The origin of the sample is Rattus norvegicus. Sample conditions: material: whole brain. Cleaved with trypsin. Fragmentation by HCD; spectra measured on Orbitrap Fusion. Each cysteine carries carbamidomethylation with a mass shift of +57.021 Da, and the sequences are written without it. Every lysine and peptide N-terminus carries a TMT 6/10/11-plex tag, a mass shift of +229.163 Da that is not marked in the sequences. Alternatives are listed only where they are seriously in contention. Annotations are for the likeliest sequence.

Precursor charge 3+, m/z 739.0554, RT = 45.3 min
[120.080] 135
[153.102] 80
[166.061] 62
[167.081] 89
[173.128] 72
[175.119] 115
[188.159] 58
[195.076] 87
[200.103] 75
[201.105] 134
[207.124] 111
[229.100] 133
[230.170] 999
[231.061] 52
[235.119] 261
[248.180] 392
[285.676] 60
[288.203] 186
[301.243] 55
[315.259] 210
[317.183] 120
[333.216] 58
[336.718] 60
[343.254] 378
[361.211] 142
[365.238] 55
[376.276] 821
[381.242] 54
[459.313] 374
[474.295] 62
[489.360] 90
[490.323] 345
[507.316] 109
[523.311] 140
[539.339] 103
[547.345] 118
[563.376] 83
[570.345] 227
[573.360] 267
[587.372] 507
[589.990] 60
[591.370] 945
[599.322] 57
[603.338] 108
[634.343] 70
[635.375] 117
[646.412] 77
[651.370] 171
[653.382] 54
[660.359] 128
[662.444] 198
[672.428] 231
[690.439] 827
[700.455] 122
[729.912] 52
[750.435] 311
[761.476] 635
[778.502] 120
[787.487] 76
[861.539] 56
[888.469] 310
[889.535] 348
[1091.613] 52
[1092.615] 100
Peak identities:
376.276	y1 +K
523.311	y2 +M[Oxidation]
651.370	y3 +Q
343.254	b1 +I
490.323	b2 +F
591.370	b3 +T
690.439	b4 +V
761.476	b5 +A
889.535	b6 +Q
459.313	y2-CH4SO
587.372	y3-CH4SO
634.343	y3-NH3
700.455	y4-CH4SO
787.487	y5-CH4SO
573.360	b3-H2O
672.428	b4-H2O
315.259	a1
563.376	a3
662.444	a4
861.539	a6
200.103	int. AQ
231.061	int. DD
120.080	imm F
230.170	whole tag
Call: IFTVAQMDDNSIQM[Oxidation]K
Posterior probability: 0.99
Chemical formula: C90[13C]8H161N21[15N]2O30S2
Error: +0.6 ppm
Intensity explained: 63%
Cleavages seen: 9 of 14
Order not fixed by the main ion series: M7-I12